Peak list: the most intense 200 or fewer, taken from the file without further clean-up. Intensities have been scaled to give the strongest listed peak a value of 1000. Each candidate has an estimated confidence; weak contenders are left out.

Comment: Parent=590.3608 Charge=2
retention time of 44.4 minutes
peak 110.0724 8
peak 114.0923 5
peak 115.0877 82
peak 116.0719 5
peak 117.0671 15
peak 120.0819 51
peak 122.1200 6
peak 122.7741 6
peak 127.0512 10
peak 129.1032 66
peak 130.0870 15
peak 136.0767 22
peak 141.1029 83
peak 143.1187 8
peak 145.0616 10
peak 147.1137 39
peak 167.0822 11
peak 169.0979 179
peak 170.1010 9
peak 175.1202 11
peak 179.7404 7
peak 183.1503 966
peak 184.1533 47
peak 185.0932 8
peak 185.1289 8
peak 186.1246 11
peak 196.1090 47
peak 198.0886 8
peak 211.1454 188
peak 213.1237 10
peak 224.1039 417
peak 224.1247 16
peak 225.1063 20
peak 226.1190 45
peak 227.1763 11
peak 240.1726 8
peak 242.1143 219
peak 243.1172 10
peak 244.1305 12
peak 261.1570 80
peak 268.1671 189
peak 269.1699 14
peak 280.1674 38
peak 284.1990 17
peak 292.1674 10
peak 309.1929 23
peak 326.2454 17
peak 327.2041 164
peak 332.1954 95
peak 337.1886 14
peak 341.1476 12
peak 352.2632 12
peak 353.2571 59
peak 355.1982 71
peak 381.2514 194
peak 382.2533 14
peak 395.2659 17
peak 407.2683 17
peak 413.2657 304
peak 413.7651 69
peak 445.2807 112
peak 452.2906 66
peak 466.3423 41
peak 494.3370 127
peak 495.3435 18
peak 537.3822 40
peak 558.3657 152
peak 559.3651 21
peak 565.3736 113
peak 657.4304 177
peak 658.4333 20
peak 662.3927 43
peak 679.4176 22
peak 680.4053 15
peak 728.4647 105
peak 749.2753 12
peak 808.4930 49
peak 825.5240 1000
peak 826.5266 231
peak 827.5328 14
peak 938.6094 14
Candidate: GSPIPAVLLANK, confident, 99%
Modifications: none
Mass error: +4.0 ppm
Intensity explained: 88%
Organism: Homo sapiens
Order taken from the database: G1-S2
Peak labels: a_2 117.0671; b_2-H2O 127.0512; y_1-H2O 129.1032; y_1-NH3 130.0870; int PA-CO 141.1029; b_2 145.0616; y_1 147.1137; int SP-H2O 167.0822; int PA 169.0979; int PA isotope 170.1010; int PI-CO 183.1503; int PI-CO isotope 184.1533; int SP 185.0932; int LA 185.1289; int PI 211.1454; b_3-H2O 224.1039; b_3-H2O isotope 225.1063; int LL 227.1763; b_3 242.1143; b_3 isotope 243.1172; y_2-NH3 244.1305; y_2 261.1570; int PAV 268.1671; int PAV isotope 269.1699; int AVL 284.1990; int VLL 326.2454; a_4 327.2041; y_3 332.1954; b_4-H2O 337.1886; b_4 355.1982; int IPAV 381.2514; int IPAV isotope 382.2533; y_8++ 413.2657; y_8++ isotope 413.7651; y_4 445.2807; int PAVLL 494.3370; int PAVLL isotope 495.3435; y_5 558.3657; y_5 isotope 559.3651; int PAVLLA 565.3736; y_6 657.4304; y_6 isotope 658.4333; y_7 728.4647; y_8-NH3 808.4930; y_8 825.5240; y_8 isotope 826.5266; y_8 2nd isotope 827.5328; y_9 938.6094

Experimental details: Organism: Homo sapiens. MS2 fragmentation method: HCD.